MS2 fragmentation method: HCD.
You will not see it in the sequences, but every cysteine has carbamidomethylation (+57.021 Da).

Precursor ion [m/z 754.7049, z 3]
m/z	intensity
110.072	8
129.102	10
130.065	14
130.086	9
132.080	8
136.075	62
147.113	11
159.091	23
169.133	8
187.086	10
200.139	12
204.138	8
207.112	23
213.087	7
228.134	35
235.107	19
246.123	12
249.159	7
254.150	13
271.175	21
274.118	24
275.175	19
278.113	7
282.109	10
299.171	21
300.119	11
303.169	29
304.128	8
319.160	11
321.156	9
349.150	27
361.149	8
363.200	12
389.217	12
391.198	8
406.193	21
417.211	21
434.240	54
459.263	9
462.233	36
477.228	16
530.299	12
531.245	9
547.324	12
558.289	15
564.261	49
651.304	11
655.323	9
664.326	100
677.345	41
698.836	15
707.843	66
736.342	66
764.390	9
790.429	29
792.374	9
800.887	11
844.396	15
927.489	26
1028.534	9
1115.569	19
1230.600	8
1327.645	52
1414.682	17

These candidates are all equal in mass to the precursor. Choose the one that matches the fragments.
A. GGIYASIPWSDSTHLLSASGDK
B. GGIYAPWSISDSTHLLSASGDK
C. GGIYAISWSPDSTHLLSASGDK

The answer is C. Compare the matched b and y ions: 16 for A, 15 for B and 21 for C.

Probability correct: 99%
Marked peaks: 110.072 = imm H; 129.102 = y1-H2O; 130.086 = y1-NH3; 136.075 = imm Y; 147.113 = y1; 159.091 = imm W; 200.139 = a3; 207.112 = YA-CO internal; 213.087 = PD internal; 228.134 = b3; 235.107 = YA internal; 274.118 = y6-NH3^2+; 282.109 = SPD-H2O internal; 300.119 = SPD internal; 319.160 = y3; 361.149 = SWS internal; 363.200 = a4; 391.198 = b4; 406.193 = y4; 434.240 = a5; 462.233 = b5; 477.228 = y5; 558.289 = y11^2+; 564.261 = y6; 651.304 = PDSTHL internal; 655.323 = y13-H2O^2+; 664.326 = y13^2+; 677.345 = y7; 698.836 = y14-H2O^2+; 707.843 = y14^2+; 790.429 = y8; 792.374 = y15-NH3^2+; 800.887 = y15^2+; 844.396 = y16^2+; 927.489 = y9; 1028.534 = y10; 1115.569 = y11; 1230.600 = y12; 1327.645 = y13; 1414.682 = y14